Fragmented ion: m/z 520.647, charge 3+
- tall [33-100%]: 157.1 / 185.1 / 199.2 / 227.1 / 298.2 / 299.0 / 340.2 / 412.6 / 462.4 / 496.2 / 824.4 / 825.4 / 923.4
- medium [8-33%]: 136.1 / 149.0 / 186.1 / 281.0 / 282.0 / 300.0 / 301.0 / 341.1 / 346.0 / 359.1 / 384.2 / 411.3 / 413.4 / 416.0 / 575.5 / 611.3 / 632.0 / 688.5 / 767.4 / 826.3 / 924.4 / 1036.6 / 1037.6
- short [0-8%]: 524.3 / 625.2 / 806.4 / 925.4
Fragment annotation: {"a2 or y1-H2O": 157.1, "b2": 185.1, "b3": 298.2, "y3": 359.1, "y7++": 384.2, "b4": 411.3, "y8++": 412.6, "y9++": 462.4, "y4": 496.2, "b5": 524.3, "y11++": 575.5, "y5": 611.3, "y12++": 632.0, "y13++": 688.5, "y7": 767.4, "y8-H2O": 806.4, "y8": 824.4, "y8 iso1": 825.4, "y9": 923.4, "y9 iso1": 924.4, "y10": 1036.6, "y10 iso1": 1037.6}
Putative peptide: ALLLLLVGGVDHSPR
Certainty: secure, 99%
Alternative assignments: nothing close
Formula: C71H122N20O19
Monoisotopic mass: 1558.9195 Da
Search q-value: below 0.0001
Protein: DNA replication licensing factor mcm7-B (mcm7-b, Q7ZXB1)
Protein positions: 352-366
Protein's organism: Xenopus laevis
Stretches of unproven order: A1-L2, G9-V10, S13-R15

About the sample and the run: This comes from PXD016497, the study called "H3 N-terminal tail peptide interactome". This sample is of Xenopus laevis origin. Proteins were subjected to digestion with trypsin. MS/MS on Orbitrap Fusion, fragmentation by HCD. Expect fragment mass errors of up to 0.5 m/z.